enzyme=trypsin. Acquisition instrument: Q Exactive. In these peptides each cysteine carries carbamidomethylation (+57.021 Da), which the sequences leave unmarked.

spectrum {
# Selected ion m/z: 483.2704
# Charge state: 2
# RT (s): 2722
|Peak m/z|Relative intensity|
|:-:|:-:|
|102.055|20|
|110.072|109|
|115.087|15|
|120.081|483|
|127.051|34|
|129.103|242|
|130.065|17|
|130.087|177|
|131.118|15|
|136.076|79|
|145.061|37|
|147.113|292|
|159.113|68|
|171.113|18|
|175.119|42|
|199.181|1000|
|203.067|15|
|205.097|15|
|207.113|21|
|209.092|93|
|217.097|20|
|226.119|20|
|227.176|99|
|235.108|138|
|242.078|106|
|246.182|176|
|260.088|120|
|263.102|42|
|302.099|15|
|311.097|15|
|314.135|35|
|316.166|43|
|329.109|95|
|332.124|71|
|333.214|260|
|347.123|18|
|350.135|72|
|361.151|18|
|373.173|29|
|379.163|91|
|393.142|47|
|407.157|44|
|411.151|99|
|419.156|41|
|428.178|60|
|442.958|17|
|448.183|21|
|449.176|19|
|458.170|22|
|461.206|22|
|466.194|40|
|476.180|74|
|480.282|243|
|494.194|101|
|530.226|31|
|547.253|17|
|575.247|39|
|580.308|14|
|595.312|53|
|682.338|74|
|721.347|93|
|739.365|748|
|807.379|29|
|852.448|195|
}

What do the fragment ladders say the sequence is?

The neutral mass is 964.526 Da for the 2+ precursor at m/z 483.2704.

Reading from the C-terminal end, the y series starts at water plus a proton (19.018):
y1 147.113: +128.095 = K
y2 246.182: +99.069 = V
y3 333.214: +87.032 = S
y4 480.282: +147.068 = F
y5 595.312: +115.030 = D
y6 682.338: +87.026 = S
y7 739.365: +57.027 = G
y8 852.448: +113.083 = L/I
Last y ion to whole peptide (MH+): 113.09 = L/I

The assignment is LLGSDFSVK, and calculation gives its mass as 964.523 Da. Telling L from I takes more than these masses.

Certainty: 99%
Peak assignments: a2 = 199.181, y7 = 739.365, imm F = 120.081, y1 = 147.113, y3 = 333.214, y4 = 480.282, y1-H2O = 129.103, y8 = 852.448, y1-NH3 = 130.087, y2 = 246.182, internal FS = 235.108, internal GSD = 260.088, internal GSD-H2O = 242.078, b2 = 227.176, y7-H2O = 721.347, y6 = 682.338, internal SDF = 350.135, internal SDF-H2O = 332.124, y5 = 595.312, internal GSDF = 407.157, internal DF = 263.102, internal GS = 145.061, internal GS-H2O = 127.051, internal LGSD = 373.173, internal FS-CO = 207.113, internal FS-H2O = 217.097, internal LG = 171.113, internal SD = 203.067